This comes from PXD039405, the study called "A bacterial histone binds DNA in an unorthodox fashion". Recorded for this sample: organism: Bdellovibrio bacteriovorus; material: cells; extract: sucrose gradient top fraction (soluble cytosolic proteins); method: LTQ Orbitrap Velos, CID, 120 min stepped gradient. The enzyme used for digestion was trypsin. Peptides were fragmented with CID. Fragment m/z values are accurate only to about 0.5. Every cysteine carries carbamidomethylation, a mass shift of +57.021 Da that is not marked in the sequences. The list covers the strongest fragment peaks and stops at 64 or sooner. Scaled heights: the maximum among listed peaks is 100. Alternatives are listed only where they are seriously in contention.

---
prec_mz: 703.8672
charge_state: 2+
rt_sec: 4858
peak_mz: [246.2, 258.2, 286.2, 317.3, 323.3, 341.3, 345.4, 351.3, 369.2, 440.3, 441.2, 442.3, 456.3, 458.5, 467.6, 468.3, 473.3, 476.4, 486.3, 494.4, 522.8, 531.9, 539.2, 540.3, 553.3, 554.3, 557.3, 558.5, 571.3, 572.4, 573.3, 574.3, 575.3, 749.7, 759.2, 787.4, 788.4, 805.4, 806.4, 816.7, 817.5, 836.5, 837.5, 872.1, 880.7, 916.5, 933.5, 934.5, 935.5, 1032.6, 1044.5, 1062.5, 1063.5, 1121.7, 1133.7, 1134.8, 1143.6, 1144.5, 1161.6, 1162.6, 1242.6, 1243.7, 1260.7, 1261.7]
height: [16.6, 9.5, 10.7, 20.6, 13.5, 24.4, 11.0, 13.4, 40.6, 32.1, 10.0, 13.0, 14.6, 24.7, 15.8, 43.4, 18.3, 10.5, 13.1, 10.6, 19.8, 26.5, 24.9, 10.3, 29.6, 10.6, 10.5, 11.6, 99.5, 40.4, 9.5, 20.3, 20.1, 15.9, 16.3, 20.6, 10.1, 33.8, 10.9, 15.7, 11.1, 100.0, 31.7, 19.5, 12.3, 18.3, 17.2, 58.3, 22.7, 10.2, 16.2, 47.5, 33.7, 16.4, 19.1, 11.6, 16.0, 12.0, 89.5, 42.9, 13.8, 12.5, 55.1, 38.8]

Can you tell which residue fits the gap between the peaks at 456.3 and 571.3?
For a gap of 115.0, the match is aspartate (D), with residue mass 115.0.

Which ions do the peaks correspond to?
246.2 y2 | 258.2 a2 | 286.2 b2 | 345.4 y3 | 456.3 b4 | 473.3 y4 | 476.4 y8^2+ | 553.3 b5-H2O | 571.3 b5 | 572.4 b5 13C | 787.4 b7-H2O | 805.4 b7 | 806.4 b7 13C | 836.5 y7 | 837.5 y7 13C | 916.5 b8-H2O | 933.5 y8-H2O | 934.5 b8 | 935.5 b8 13C | 1044.5 b9-H2O | 1062.5 b9 | 1063.5 b9 13C | 1121.7 y10 | 1143.6 b10-H2O | 1161.6 b10 | 1162.6 b10 13C | 1242.6 b11-H2O | 1260.7 b11 | 1261.7 b11 13C

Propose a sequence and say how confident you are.
ERLGDSFEQVVK - 99%

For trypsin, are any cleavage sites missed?
The missed-cleavage count is 1, with no cut after R2.